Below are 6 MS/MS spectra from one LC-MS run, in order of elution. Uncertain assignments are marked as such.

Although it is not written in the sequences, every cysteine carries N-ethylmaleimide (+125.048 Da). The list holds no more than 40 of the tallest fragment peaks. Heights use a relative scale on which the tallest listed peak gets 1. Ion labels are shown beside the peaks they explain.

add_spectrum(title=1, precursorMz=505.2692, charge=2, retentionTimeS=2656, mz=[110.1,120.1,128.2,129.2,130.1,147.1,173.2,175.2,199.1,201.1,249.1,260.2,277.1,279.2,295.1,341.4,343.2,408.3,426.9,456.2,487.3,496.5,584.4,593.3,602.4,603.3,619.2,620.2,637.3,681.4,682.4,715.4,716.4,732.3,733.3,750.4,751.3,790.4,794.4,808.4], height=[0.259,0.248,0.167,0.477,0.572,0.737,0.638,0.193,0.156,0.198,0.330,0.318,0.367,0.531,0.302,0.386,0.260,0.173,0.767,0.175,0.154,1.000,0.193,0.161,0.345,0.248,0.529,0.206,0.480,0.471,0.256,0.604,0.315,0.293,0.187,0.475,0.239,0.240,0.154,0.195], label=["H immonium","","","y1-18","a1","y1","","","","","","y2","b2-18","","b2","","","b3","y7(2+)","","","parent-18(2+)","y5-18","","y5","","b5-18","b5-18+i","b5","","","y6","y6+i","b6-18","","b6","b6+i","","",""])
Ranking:
* [Acetyl]-DHINDIIK (confidence 0.85)

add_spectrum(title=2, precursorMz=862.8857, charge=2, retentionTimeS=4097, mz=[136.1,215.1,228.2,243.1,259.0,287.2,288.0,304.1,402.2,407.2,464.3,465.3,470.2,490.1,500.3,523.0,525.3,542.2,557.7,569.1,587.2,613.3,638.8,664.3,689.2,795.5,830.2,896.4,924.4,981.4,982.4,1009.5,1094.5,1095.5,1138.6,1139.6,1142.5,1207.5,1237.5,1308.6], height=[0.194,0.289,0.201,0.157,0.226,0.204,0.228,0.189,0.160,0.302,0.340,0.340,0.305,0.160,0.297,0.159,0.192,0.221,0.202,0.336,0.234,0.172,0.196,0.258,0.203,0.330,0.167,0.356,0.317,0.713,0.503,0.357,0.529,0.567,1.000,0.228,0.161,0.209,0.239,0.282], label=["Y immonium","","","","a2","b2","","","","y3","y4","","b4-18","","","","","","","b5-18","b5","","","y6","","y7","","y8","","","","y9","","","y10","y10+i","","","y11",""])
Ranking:
* [Acetyl]-DENSVELTMAEGPYK (confidence 0.70)

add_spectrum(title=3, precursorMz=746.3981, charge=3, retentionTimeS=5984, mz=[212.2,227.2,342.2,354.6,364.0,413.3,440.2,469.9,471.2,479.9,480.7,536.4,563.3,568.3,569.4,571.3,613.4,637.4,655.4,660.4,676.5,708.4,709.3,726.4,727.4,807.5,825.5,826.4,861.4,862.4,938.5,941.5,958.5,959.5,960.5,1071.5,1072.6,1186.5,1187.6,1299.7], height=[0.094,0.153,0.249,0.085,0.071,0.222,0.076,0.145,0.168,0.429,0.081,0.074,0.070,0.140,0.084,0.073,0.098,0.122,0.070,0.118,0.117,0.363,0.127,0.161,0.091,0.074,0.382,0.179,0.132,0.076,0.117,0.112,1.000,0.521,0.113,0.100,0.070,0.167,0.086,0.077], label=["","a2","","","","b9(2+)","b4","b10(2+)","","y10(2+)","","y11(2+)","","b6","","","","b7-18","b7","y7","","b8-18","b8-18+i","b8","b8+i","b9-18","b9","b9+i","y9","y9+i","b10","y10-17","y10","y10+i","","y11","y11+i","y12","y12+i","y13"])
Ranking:
* [Acetyl]-LVGQGASAVLLDLPNSGGEAQAK (confidence 0.90)

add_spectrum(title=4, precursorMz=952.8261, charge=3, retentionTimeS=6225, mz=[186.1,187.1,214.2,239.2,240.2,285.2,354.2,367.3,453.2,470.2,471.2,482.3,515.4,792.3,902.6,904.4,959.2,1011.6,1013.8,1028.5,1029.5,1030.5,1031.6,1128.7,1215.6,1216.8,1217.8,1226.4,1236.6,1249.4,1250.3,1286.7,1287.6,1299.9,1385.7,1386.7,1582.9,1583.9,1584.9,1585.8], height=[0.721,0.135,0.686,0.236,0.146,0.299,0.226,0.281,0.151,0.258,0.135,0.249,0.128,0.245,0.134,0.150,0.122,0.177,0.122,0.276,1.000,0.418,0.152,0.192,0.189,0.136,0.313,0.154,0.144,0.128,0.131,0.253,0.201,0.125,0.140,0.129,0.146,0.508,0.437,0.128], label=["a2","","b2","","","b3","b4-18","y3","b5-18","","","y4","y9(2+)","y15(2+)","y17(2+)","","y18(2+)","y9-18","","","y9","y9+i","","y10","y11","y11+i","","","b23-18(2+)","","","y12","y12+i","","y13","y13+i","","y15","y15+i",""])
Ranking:
* NVASVCLQIGYPTVASVPHSIIN[Deamidated]GYK (confidence 0.98)

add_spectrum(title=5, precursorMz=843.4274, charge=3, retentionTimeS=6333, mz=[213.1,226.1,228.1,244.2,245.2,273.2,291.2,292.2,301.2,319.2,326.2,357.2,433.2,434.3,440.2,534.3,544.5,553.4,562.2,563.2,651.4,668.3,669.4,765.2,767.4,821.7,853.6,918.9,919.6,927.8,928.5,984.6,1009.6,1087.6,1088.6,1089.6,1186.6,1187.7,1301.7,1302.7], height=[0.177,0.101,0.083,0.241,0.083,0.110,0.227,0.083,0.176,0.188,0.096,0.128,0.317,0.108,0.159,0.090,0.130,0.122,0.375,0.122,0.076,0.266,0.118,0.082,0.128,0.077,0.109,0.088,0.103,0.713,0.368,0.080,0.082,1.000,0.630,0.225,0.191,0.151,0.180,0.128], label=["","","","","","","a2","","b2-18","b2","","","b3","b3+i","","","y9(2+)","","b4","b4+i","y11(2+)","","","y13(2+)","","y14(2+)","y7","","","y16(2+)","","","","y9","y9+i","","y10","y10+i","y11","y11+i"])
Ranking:
* [Acetyl]-IYNEIPDINLDVPHSYSVLER (confidence 0.85)

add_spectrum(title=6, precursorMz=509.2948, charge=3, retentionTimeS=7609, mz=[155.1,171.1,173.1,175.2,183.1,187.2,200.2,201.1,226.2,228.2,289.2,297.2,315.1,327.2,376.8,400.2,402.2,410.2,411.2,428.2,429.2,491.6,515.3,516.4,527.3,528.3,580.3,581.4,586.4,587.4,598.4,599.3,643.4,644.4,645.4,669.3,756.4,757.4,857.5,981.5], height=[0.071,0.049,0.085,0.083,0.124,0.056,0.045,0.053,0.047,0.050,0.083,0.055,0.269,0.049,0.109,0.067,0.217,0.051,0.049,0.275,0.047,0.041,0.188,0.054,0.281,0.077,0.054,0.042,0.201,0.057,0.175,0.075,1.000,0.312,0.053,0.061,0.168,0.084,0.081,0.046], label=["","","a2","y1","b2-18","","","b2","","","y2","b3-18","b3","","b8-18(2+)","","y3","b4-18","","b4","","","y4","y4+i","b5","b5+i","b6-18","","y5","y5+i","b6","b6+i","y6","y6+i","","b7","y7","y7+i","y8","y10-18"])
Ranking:
* [Acetyl]-SANLVAATLGAILNR (confidence 0.85)

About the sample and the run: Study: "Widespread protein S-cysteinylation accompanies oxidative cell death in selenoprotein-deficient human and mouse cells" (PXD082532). The study covers Homo sapiens and Mus musculus. Sample details: extract: in-gel tryptic digest. Digestion protease: trypsin. The instrument in this experiment was Orbitrap Fusion Lumos; ions were fragmented by HCD. Fragment masses are of low resolution, good to about 0.5 m/z.